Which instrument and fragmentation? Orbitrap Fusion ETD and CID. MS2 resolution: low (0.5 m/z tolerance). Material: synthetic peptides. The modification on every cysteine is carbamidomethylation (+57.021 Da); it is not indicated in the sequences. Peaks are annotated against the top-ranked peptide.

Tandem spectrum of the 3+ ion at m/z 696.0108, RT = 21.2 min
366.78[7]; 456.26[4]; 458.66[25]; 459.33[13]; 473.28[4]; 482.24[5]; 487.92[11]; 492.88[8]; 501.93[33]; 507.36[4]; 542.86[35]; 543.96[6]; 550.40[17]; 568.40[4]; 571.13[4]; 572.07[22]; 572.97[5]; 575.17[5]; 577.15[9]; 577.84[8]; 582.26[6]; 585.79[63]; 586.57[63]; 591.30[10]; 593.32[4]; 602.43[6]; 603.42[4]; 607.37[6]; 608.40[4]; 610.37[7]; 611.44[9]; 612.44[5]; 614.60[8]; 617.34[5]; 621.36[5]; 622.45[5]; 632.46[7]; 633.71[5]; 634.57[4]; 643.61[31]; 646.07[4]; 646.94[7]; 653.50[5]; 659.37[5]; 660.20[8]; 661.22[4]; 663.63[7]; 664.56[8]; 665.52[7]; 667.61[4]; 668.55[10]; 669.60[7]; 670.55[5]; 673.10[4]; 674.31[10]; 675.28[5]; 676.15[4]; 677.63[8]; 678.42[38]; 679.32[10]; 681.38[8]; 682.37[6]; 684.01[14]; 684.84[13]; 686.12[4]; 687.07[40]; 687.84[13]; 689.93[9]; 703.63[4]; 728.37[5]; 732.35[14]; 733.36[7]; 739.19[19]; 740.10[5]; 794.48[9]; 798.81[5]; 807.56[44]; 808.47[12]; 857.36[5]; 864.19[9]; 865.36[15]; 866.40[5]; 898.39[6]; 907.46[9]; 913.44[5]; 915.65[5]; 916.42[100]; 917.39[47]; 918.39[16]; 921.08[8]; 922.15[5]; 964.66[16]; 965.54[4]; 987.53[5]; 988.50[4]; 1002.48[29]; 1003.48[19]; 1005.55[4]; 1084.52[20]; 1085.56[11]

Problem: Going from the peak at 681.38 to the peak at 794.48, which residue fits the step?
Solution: The difference is 113.10, which corresponds to leucine or isoleucine (L/I), residue mass 113.08.

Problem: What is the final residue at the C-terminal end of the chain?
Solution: K, lysine.

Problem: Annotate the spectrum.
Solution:
y_7	732.35
y_9 +PS	916.42
y_10 +A	987.53
y_11 +P	1084.52
y_11(2+)	542.86
y_12(2+) +H	611.44
y_15(2+) +ALA	739.19
y_16(2+) +H	807.56
y_17(2+) +L	864.19
y_18(2+) +N	921.08
y_19(2+) +S	964.66
y_19(3+)	643.61
b_5	473.28
b_6 +H	610.37
b_7 +A	681.38
b_8 +L	794.48
b_9 +A	865.36
b_10 +H	1002.48
b_10(2+)	501.93
b_11(2+) +P	550.40
b_12(2+) +A	585.79
y_9-18	898.39
b_5-17	456.26
b_10-18(2+) or y_15(3+)	492.88
y_7 isotope	733.36
b_9 isotope	866.40
y_9 isotope	917.39
b_10 isotope	1003.48
y_11 isotope	1085.56

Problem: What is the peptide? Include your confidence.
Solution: SASNLHALAHPAPSPGSCSPK - very strong

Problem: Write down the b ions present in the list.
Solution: b5, b6, b7, b8, b9, b10, b11 and b12.

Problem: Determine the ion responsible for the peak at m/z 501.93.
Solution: m/z 501.93 is labelled b_10(2+), which refers to the first 10 residues (SASNLHALAH), charge 2+.